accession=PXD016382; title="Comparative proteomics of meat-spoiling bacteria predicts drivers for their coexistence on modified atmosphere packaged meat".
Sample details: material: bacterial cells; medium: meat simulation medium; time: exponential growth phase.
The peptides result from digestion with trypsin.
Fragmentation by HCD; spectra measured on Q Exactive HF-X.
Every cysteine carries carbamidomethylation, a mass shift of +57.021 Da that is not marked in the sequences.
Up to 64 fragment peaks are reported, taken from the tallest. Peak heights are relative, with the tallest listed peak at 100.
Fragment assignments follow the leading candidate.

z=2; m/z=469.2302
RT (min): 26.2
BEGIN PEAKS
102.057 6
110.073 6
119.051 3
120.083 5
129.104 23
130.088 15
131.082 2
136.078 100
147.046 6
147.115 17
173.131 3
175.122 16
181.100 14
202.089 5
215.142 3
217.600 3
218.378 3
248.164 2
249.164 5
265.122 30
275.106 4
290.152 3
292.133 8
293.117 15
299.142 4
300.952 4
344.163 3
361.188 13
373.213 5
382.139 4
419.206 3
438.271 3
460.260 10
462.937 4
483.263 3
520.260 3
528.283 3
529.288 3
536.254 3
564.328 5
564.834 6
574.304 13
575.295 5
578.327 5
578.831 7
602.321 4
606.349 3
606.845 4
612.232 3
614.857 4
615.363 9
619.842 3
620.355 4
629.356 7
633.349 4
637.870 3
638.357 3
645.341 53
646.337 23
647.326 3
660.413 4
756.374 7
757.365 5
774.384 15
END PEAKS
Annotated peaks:
mz,ion
175.122,y1 +R
290.152,y2 +D
361.188,y3 +A
460.260,y4 +V
574.304,y5 +N
645.341,y6 +A
774.384,y7 +Q(+0.98)
293.117,b2 +YQ(+0.98)
344.163,y3-NH3
756.374,y7-H2O
757.365,y7-NH3
275.106,b2-H2O
265.122,a2
136.078,immonium Y
Candidate sequences:
* YQ(+0.98)ANVADR (98%)
Modified residues: deamidation on Q2 | Molecular formula: C39H60N12O15 | Cleavages seen: 7 of 7 | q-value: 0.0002 | Protein's organism: Brochothrix thermosphacta | Order not shown by the fragments: none